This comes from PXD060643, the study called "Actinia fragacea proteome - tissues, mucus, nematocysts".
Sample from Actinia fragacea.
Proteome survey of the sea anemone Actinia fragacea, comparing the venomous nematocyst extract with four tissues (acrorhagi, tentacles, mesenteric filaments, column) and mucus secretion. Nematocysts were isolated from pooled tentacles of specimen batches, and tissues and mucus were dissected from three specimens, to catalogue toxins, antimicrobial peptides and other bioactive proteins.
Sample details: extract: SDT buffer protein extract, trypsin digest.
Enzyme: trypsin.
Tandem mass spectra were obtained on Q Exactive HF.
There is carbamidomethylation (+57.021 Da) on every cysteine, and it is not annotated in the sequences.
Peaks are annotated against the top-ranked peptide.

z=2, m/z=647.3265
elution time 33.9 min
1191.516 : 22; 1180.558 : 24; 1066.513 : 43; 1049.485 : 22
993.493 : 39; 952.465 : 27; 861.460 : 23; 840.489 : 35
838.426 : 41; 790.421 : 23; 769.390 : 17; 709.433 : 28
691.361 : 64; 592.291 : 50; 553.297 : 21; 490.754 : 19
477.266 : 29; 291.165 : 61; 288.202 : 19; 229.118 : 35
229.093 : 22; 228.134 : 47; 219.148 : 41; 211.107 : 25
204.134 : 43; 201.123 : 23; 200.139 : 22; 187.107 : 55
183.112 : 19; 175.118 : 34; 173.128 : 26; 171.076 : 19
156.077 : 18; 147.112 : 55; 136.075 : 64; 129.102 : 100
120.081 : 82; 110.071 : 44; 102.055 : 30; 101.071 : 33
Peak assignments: 120.08 -> Imm-F; 129.10 -> y1-18; 147.11 -> y1; 187.11 -> y2-17; 200.14 -> a2; 204.13 -> y2; 211.11 -> b2-17; 228.13 -> b2; 229.09 -> internal NN; 291.17 -> y3; 477.27 -> y5; 592.29 -> y6; 691.36 -> y7; 838.43 -> y8; 952.47 -> y9; 1049.49 -> y10-17; 1066.51 -> y10; 1180.56 -> y11
Interpretation: INNNFVDSVSGK [very high]
Modified residues: none
Calculated monoisotopic mass: 1292.6361 Da
Mass error: +1.8 ppm
Cleavages seen: 10 of 11
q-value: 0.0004
Precursor neutral mass: 1292.638 Da
Cleavage: one end was not made by the enzyme
Residues the ladder does not order: S8-V9